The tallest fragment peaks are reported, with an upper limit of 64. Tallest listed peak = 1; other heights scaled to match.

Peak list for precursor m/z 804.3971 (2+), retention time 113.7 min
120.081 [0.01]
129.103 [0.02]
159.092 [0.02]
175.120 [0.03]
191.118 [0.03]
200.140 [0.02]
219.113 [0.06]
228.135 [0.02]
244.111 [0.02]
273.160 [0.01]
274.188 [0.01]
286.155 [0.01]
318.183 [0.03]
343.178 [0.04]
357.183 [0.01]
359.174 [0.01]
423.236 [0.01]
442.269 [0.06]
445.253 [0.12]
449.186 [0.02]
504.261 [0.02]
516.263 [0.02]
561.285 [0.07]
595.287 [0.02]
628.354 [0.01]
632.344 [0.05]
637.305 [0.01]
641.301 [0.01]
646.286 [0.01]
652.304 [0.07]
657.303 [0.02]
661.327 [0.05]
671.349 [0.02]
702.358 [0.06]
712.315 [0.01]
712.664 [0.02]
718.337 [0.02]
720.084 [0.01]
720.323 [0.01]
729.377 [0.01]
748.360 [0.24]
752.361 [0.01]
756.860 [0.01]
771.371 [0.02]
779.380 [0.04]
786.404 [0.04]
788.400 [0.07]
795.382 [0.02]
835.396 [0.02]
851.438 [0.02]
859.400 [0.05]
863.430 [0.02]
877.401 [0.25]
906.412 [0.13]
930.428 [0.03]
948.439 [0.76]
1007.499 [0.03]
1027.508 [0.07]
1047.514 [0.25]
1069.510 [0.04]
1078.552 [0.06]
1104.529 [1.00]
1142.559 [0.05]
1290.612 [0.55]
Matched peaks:
y1+ +R: 175.120
y4+ +AAQ: 445.253
y6+ +TD: 661.327
y7+ +S: 748.360
y8+ +E: 877.401
y9+ +A: 948.439
y10+ +V: 1047.514
y11+ +G: 1104.529
y12+ +W: 1290.612
b2+ +AF: 219.113
b3+ +V: 318.183
b4+ +W: 504.261
b5+ +G: 561.285
y2-NH3+: 286.155
y8-H2O+: 859.400
y9-H2O+: 930.428
a2+: 191.118
int GVA: 228.135
int WG: 244.111
int VWG: 343.178
imm F: 120.081
imm W: 159.092
Peptide: AFVWGVAESTDAAQR (0.99)
Modified residues: none
Precursor mass error: +3.5 ppm
Bonds covered: 10 of 14
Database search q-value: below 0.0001
From protein: Uncharacterized protein (BN1205_093810, B6KA45)
Protein positions: 107-121
Observed mass: 1606.780 Da
Stretches of unproven order: A1-F2, T10-D11, A12-Q14

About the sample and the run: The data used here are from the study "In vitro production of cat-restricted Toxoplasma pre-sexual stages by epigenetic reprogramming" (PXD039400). Organisms in this study: Homo sapiens and Toxoplasma gondii RH. Conditions of this sample: strain: RH AP2XII-1 mAID / AP2XI-2 mAID; material: infected human foreskin fibroblast cells; genotype: AP2XII-1 and AP2XI-2 conditional double knockdown (auxin-inducible degron); treatment: indole-3-acetic acid (AP2 depletion); time: 48 h; medium: DMEM with 10% fetal bovine serum. Enzyme: trypsin. Mass spectrometer: Q Exactive HF.